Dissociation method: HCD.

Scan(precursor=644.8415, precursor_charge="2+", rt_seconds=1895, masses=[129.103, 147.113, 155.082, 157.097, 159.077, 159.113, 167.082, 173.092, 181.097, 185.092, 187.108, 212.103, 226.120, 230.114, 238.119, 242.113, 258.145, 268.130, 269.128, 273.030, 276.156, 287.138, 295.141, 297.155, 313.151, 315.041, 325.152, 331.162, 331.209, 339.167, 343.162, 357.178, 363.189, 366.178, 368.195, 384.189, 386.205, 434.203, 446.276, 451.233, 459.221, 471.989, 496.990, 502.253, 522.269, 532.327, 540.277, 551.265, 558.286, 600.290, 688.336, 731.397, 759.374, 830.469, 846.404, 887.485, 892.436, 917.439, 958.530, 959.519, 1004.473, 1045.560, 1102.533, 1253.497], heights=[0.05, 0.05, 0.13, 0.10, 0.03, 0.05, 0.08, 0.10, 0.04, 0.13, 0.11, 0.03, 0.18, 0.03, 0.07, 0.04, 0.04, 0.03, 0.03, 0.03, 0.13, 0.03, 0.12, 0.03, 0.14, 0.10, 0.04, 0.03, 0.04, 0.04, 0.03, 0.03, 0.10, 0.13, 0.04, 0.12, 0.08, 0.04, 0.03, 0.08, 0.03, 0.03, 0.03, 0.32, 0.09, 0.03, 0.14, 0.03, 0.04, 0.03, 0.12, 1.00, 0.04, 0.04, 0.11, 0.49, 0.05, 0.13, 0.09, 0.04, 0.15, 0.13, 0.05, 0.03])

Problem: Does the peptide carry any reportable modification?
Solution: None.

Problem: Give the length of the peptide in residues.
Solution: A total of 14 residues.

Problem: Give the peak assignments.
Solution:
* 147.113 = y(1) +K
* 276.156 = y(2) +E
* 363.189 = y(3) +S
* 731.397 = y(7)
* 830.469 = y(8) +V
* 887.485 = y(9) +G
* 958.530 = y(10) +A
* 1045.560 = y(11) +S
* 173.092 = b(2) +AT
* 331.162 = b(4) +AS
* 459.221 = b(6) +AG
* 558.286 = b(7) +V
* 129.103 = y(1)-H2O
* 258.145 = y(2)-H2O
* 155.082 = b(2)-H2O
* 226.120 = b(3)-H2O
* 313.151 = b(4)-H2O
* 384.189 = b(5)-H2O
* 540.277 = b(7)-H2O
* 157.097 = GV internal
* 159.077 = AS internal
* 159.113 = VS-CO internal
* 187.108 = VS internal
* 212.103 = ASA-H2O internal
* 230.114 = ASA internal
* 287.138 = ASAG internal

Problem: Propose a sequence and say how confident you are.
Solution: ATASAGVPATVSEK (prob. 0.99)

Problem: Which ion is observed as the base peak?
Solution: For m/z 731.397, the assignment is y(7): the last 7 residues (PATVSEK), charge 1+.